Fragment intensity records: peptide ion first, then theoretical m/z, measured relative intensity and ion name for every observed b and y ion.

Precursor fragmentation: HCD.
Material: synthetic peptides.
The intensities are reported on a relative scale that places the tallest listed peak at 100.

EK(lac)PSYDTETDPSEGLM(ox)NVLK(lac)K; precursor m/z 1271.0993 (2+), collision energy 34
147.113 <23.4%> [y1]  330.166 <100.0%> [b2]  347.229 <54.3%> [y2]  460.313 <29.1%> [y3]  820.460 <23.0%> [y6]
990.565 <21.4%> [y8]  1303.693 <97.9%> [y11]  1519.767 <18.9%> [y13]

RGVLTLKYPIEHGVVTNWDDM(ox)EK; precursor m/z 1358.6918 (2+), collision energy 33
147.113 <49.0%> [y1]  276.155 <43.6%> [y2]  423.191 <85.2%> [y3]  538.218 <100.0%> [y4]  653.245 <63.9%> [y5]
839.324 <25.6%> [y6]  953.367 <31.9%> [y7]  1054.415 <67.3%> [y8]  1146.054 <23.7%> [y19^2]  1153.483 <39.4%> [y9]
1221.118 <23.6%> [b21^2]

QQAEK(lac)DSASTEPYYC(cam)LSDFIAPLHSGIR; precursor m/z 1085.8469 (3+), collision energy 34
175.119 <87.5%> [y1]  257.124 <26.7%> [b2]  432.257 <44.6%> [y4]  779.452 <84.3%> [y7]  850.489 <100.0%> [y8]
963.573 <35.9%> [y9]  1110.642 <46.2%> [y10]  1312.701 <84.4%> [y12]  1425.785 <45.9%> [y13]

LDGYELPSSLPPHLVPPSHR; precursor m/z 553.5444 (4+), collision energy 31
175.119 <83.6%> [y1]  229.118 <42.2%> [b2]  286.140 <29.5%> [b3]  297.161 <17.7%> [y5^2]  403.238 <8.8%> [y7^2]
417.244 <15.0%> [y11^3]  446.254 <4.7%> [y12^3]  449.203 <20.7%> [b4]  471.767 <9.5%> [y8^2]  475.265 <21.0%> [y13^3]
496.263 <28.0%> [y4]  507.616 <10.1%> [y14^3]  568.820 <100.0%> [y10^2]  578.246 <28.5%> [b5]  593.315 <92.6%> [y5]
668.878 <6.8%> [y12^2]  691.330 <7.3%> [b6]  692.384 <25.9%> [y6]  712.394 <11.9%> [y13^2]  760.393 <5.5%> [b14^2]
760.920 <34.9%> [y14^2]  805.468 <10.5%> [y7]  817.462 <3.6%> [y15^2]  858.454 <7.1%> [b16^2]  875.415 <0.9%> [b8]
942.527 <2.7%> [y8]  962.447 <8.7%> [b9]  1039.580 <10.2%> [y9]  1075.531 <4.8%> [b10]  1136.632 <6.0%> [y10]

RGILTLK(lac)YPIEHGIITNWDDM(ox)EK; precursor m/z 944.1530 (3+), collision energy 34
147.113 <25.5%> [y1]  276.155 <17.2%> [y2]  423.191 <25.6%> [y3]  427.777 <15.0%> [b7^2]  509.308 <12.8%> [b8^2]
538.218 <26.5%> [y4]  541.346 <9.1%> [b5]  557.835 <14.4%> [b9^2]  653.245 <12.8%> [y5]  654.430 <12.6%> [b6]
737.835 <14.9%> [y12^2]  839.324 <11.9%> [y6]  854.546 <53.8%> [b7]  889.022 <50.8%> [b15^2]  907.425 <9.0%> [y15^2]
953.367 <7.6%> [y7]  996.568 <23.4%> [b17^2]  1017.609 <85.9%> [b8]  1054.415 <13.3%> [y8]  1089.607 <8.4%> [b18^2]
1147.121 <17.4%> [b19^2]  1204.634 <32.9%> [b20^2]  1227.746 <32.1%> [b10]  1356.789 <100.0%> [b11]  1474.663 <10.3%> [y12]

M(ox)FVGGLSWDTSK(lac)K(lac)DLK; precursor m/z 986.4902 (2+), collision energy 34
147.113 <42.4%> [y1]  260.197 <39.5%> [y2]  295.111 <93.3%> [b2]  394.180 <100.0%> [b3]  575.340 <48.4%> [y4]
775.456 <30.3%> [y5]  963.536 <65.6%> [y7]  1078.563 <62.7%> [y8]  1264.642 <50.4%> [y9]  1351.674 <83.1%> [y10]
1578.801 <38.6%> [y13]

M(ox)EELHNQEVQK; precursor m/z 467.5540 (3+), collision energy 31
138.089 <0.6%> [y2^2]  147.113 <100.0%> [y1]  187.624 <0.6%> [y3^2]  275.171 <35.3%> [y2]  277.085 <18.3%> [b2]
316.174 <1.4%> [y5^2]  328.639 <3.3%> [b5^2]  373.196 <8.3%> [y6^2]  374.240 <36.7%> [y3]  385.661 <5.4%> [b6^2]
406.128 <11.7%> [b3]  441.725 <61.3%> [y7^2]  449.690 <7.4%> [b7^2]  498.267 <44.3%> [y8^2]  503.282 <35.2%> [y4]
514.211 <15.4%> [b8^2]  519.212 <11.1%> [b4]  562.788 <24.5%> [y9^2]  563.745 <0.7%> [b9^2]  627.310 <24.5%> [y10^2]
631.341 <20.4%> [y5]  656.271 <4.5%> [b5]  745.384 <50.1%> [y6]  770.314 <3.8%> [b6]  882.443 <10.2%> [y7]
898.372 <3.9%> [b7]  995.527 <0.7%> [y8]  1027.415 <3.5%> [b8]  1124.569 <0.1%> [y9]  1126.483 <2.6%> [b9]

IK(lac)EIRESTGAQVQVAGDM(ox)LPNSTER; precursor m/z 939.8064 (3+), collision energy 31
175.119 <45.2%> [y1]  304.162 <3.6%> [y2]  314.207 <27.4%> [b2]  352.172 <7.0%> [y6^2]  405.209 <8.4%> [y3]
408.714 <1.3%> [y7^2]  443.250 <18.0%> [b3]  482.232 <2.9%> [y8^2]  492.241 <11.5%> [y4]  515.282 <5.1%> [b8^2]
543.793 <15.5%> [b9^2]  579.312 <22.5%> [b10^2]  606.284 <4.7%> [y5]  643.341 <66.7%> [b11^2]  653.309 <0.4%> [y12^2]
692.875 <26.9%> [b12^2]  703.337 <100.0%> [y6]  712.435 <2.3%> [b5]  756.904 <1.6%> [b13^2]  806.439 <18.3%> [b14^2]
816.421 <23.4%> [y7]  841.478 <8.8%> [b6]  928.510 <6.4%> [b7]  963.456 <24.7%> [y8]  1029.557 <11.1%> [b8]
1078.483 <7.4%> [y9]  1086.579 <11.7%> [b9]  1135.505 <28.9%> [y10]  1157.616 <25.2%> [b10]  1206.542 <61.0%> [y11]
1252.606 <10.7%> [y23^2]  1257.629 <1.8%> [b23^2]  1285.675 <13.0%> [b11]  1305.610 <22.3%> [y12]  1352.664 <1.0%> [y24^2]
1384.743 <28.6%> [b12]  1433.669 <9.8%> [y13]  1512.802 <4.6%> [b13]  1532.737 <1.3%> [y14]  1611.870 <7.2%> [b14]
1682.907 <1.0%> [b15]

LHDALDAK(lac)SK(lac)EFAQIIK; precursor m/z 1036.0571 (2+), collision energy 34
147.113 <18.9%> [y1]  251.150 <100.0%> [b2]  260.197 <16.6%> [y2]  366.177 <50.6%> [b3]  373.281 <8.8%> [y3]
437.214 <36.1%> [b4]  501.340 <10.5%> [y4]  550.298 <19.8%> [b5]  572.377 <12.9%> [y5]  665.325 <19.0%> [b6]
676.838 <8.1%> [b11^2]  719.445 <9.9%> [y6]  736.362 <17.4%> [b7]  848.488 <9.8%> [y7]  936.479 <17.6%> [b8]
1023.511 <9.6%> [b9]  1048.604 <9.9%> [y8]  1135.636 <22.9%> [y9]  1335.752 <14.6%> [y10]  1352.669 <15.9%> [b11]
1406.789 <11.8%> [y11]  1499.738 <12.1%> [b12]  1521.816 <16.4%> [y12]  1570.775 <10.3%> [b13]  1820.964 <11.8%> [y15]

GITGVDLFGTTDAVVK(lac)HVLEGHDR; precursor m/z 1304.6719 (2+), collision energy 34
171.113 <21.7%> [b2]  175.119 <62.9%> [y1]  272.160 <24.2%> [b3]  290.146 <9.7%> [y2]  329.182 <20.9%> [b4]
427.205 <19.3%> [y3]  428.250 <16.8%> [b5]  484.226 <100.0%> [y4]  543.277 <31.3%> [b6]  613.269 <38.2%> [y5]
656.361 <12.8%> [b7]  716.389 <8.6%> [y12^2]  726.353 <81.1%> [y6]  803.430 <10.8%> [b8]  825.421 <54.8%> [y7]
874.950 <6.6%> [y15^2]  962.480 <98.4%> [y8]  976.995 <11.6%> [y17^2]  1033.537 <9.9%> [y18^2]  1091.573 <11.9%> [b21^2]
1162.596 <92.1%> [y9]  1219.619 <7.8%> [y22^2]  1261.665 <62.7%> [y10]  1360.733 <32.1%> [y11]  1431.770 <74.0%> [y12]
1546.797 <26.7%> [y13]  1647.845 <41.7%> [y14]  1748.893 <22.5%> [y15]  1805.914 <70.3%> [y16]  1952.982 <29.8%> [y17]

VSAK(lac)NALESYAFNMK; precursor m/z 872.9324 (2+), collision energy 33
147.113 <22.6%> [y1]  187.108 <35.5%> [b2]  258.145 <10.0%> [b3]  278.153 <28.9%> [y2]  392.196 <77.3%> [y3]
458.261 <20.4%> [b4]  539.265 <78.4%> [y4]  572.304 <9.6%> [b5]  610.302 <69.8%> [y5]  643.341 <18.6%> [b6]
756.425 <3.6%> [b7]  773.365 <31.8%> [y6]  860.397 <86.7%> [y7]  989.440 <100.0%> [y8]  1102.524 <97.4%> [y9]
1173.561 <69.7%> [y10]  1287.604 <99.7%> [y11]  1487.720 <12.5%> [y12]  1558.757 <5.9%> [y13]